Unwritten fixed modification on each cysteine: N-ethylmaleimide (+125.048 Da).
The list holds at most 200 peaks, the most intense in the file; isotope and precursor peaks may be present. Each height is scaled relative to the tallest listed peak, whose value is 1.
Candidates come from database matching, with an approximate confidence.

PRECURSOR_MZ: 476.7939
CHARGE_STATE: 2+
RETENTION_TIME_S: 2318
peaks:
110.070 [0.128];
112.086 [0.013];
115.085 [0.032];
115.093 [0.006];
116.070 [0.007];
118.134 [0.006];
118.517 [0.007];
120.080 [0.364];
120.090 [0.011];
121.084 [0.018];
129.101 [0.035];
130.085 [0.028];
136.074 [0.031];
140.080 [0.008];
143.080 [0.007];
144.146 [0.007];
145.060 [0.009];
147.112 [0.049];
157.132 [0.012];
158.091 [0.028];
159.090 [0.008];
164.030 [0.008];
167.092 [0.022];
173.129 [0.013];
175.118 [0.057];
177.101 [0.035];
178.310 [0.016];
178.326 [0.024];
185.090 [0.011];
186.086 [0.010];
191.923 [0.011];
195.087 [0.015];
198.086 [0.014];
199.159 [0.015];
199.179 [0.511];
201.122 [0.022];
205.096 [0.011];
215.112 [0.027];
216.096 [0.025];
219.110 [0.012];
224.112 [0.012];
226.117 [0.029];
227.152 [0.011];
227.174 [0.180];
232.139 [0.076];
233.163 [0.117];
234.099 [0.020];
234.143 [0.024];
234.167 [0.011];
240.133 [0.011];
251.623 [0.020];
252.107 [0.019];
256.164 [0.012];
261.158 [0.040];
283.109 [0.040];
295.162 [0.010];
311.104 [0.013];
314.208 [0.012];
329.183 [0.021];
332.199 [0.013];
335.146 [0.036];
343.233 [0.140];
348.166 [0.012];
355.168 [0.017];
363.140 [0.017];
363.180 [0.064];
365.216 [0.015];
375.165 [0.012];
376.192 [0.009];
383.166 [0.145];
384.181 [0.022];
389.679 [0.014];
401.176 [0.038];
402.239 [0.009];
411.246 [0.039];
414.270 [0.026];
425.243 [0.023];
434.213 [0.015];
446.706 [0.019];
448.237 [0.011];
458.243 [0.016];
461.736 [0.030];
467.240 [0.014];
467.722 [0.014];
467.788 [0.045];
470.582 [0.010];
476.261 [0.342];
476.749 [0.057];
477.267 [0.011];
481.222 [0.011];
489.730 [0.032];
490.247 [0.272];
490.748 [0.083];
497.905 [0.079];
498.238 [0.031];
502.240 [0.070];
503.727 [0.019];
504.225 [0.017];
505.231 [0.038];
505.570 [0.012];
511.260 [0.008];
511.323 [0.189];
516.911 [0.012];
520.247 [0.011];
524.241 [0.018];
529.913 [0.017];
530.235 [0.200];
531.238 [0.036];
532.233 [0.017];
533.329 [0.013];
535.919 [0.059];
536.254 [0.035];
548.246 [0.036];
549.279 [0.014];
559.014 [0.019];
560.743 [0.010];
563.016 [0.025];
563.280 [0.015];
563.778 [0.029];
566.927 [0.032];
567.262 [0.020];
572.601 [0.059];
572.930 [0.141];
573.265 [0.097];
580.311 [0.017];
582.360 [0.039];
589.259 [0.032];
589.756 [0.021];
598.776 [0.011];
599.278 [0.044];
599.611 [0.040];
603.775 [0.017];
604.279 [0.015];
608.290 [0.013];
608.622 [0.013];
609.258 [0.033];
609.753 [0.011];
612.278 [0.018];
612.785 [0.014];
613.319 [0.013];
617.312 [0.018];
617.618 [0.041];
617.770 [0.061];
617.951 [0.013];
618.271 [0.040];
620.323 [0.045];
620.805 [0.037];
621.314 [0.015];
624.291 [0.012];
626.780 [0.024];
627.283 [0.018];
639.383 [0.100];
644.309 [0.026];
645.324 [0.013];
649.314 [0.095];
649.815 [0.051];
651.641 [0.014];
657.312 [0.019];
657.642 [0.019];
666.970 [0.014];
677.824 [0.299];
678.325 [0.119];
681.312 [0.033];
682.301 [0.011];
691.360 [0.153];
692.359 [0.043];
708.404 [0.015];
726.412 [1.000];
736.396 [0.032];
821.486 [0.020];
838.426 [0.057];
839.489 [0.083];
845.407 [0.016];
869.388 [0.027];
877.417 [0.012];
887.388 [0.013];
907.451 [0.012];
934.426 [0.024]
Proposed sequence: LLSGAPAPVK 99%
Molecular formula: C44H77N11O12 | Monoisotopic mass: 951.5753 Da | Error: -2.2 ppm | Bonds covered: 8 of 9 | Order not shown by the fragments: P8-V9
Fragment matches: 129.10 (y(1)-H2O+) | 130.09 (y(1)-NH3+) | 147.11 (y(1)+) | 198.09 (int. SGA-H2O) | 199.18 (a(2)+) | 216.10 (int. SGA) | 226.12 (int. GAP) | 227.17 (b(2)+) | 240.13 (int. APA) | 256.16 (y(5)++) | 314.21 (b(3)+) | 329.18 (int. LSGA) | 343.23 (y(3)+) | 365.22 (int. PAPV) | 411.25 (y(9)-H2O++) | 414.27 (y(4)+) | 467.79 (precursor-H2O++) | 511.32 (y(5)+) | 582.36 (y(6)+) | 639.38 (y(7)+) | 708.40 (y(8)-H2O+) | 726.41 (y(8)+) | 821.49 (y(9)-H2O+) | 839.49 (y(9)+)

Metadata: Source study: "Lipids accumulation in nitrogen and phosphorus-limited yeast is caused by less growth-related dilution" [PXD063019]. The study covers Yarrowia lipolytica and Rhodotorula toruloides. Cleavage enzyme: trypsin. Method used for fragmentation: HCD.